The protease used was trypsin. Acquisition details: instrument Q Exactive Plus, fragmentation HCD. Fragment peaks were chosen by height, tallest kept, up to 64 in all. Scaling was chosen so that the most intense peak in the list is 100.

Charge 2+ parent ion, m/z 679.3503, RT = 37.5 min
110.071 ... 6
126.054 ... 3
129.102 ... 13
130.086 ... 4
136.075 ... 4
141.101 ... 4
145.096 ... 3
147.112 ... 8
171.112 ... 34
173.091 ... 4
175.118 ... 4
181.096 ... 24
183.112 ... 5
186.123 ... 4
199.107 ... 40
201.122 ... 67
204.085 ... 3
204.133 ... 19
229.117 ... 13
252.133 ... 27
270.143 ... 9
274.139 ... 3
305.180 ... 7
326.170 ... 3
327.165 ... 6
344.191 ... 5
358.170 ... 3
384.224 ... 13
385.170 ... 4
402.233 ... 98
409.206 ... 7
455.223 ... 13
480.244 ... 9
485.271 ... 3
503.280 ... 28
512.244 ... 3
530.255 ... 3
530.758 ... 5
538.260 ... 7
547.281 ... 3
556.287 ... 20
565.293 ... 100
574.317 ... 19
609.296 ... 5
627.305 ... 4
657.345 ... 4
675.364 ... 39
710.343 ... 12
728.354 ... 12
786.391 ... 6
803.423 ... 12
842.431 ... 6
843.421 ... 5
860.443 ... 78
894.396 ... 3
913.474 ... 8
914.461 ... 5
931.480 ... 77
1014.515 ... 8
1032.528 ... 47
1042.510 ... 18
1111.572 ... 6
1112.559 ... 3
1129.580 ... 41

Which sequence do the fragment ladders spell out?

A neutral mass of 1356.686 Da follows from the precursor at m/z 679.3503 with charge 2+.

y series from the C-terminal end, starting value H2O + H+ (19.018):
y1 147.112: +128.094 = K
y2 204.133: +57.021 = G
y3 305.180: +101.047 = T
y4 402.233: +97.053 = P
y5 503.280: +101.047 = T
y6 574.317: +71.037 = A
y7 675.364: +101.047 = T
y8 803.423: +128.059 = Q
y9 860.443: +57.020 = G
y10 931.480: +71.037 = A
y11 1032.528: +101.048 = T
y12 1129.580: +97.052 = P
Whole peptide (MH+) minus the last y ion: 228.11 = a gap consistent with D + L/I, or E + V

The b series is read from the N-terminus and starts from a proton (1.007):
b2 229.117: +228.110 = a gap consistent with D + L/I, or E + V, or M + P
b3 326.170: +97.053 = P

From these steps alone: [228.110]PTAGQTATPTGK.

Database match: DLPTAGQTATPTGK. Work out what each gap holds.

DL weighs 228.111, for the gap of 228.110.
Total: 1356.689 Da calculated, 1356.686 Da from the precursor.

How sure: 0.99
Peak assignments:
mz,ion
565.29,y12++
402.23,y4
860.44,y9
931.48,y10
201.12,a2
1032.53,y11
1129.58,y12
199.11,internal PT
675.36,y7
171.11,internal PT-CO
503.28,y5
252.13,internal PTA-H2O
181.10,internal PT-H2O
556.29,y12-H2O++
204.13,y2
574.32,y6
384.22,y4-H2O
455.22,internal PTAGQ
229.12,b2
129.10,y1-H2O
803.42,y8
270.14,internal PTA
480.24,b5-H2O
913.47,y10-H2O
147.11,y1
1014.52,y11-H2O
305.18,y3
409.21,b4-H2O
786.39,y8-NH3
327.17,internal PTAG
1111.57,y12-H2O
842.43,y9-H2O
914.46,y10-NH3
843.42,y9-NH3
130.09,y1-NH3
186.12,y2-H2O
173.09,internal TA
358.17,internal TAGQ
1112.56,y12-NH3
274.14,internal TAT
485.27,y5-H2O
326.17,b3
145.10,internal TA-CO